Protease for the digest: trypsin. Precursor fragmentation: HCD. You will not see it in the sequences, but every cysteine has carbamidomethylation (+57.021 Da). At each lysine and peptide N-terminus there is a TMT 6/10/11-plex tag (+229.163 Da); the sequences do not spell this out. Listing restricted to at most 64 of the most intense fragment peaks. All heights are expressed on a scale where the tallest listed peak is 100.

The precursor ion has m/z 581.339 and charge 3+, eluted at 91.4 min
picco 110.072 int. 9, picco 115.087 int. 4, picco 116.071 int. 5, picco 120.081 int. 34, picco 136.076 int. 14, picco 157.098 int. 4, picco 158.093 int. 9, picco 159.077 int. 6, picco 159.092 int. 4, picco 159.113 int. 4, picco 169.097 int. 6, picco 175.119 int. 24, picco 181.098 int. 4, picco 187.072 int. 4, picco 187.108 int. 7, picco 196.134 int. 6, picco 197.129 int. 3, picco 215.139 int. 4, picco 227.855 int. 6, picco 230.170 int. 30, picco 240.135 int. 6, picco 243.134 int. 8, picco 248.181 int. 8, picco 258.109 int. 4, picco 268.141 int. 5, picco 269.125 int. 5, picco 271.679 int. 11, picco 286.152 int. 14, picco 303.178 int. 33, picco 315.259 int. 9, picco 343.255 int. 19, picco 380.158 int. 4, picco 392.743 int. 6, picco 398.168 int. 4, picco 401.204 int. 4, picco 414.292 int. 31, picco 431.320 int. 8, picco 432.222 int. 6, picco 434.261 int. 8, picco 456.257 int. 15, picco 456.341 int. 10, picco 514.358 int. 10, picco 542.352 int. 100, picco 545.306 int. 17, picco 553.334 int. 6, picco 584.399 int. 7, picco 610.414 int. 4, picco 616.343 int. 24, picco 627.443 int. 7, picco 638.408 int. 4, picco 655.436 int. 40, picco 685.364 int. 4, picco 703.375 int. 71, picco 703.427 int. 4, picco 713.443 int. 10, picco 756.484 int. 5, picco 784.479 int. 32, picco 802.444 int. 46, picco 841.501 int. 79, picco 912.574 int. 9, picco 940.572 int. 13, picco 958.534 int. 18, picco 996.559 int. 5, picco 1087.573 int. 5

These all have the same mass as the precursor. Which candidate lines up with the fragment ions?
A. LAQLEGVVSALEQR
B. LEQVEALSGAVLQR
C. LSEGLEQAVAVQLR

Answer: A

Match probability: 0.99
Peak annotations:
mz,ion
157.098,internal GV
158.093,y1-NH3
159.077,internal SA
159.113,internal VS-CO
169.097,internal VS-H2O
175.119,y1
187.072,internal EG
187.108,internal VS
215.139,internal LE-CO
230.170,tag ion
243.134,internal LE
258.109,internal EQ
286.152,y2-NH3
303.178,y2
315.259,a1
343.255,b1
401.204,internal SALE
414.292,b2
432.222,y3
514.358,a3
542.352,b3
545.306,y4
616.343,y5
627.443,a4
638.408,b4-NH3
655.436,b4
685.364,y6-H2O
703.375,y6
756.484,a5
784.479,b5
802.444,y7
841.501,b6
912.574,a7
940.572,b7
958.534,y9
1087.573,y10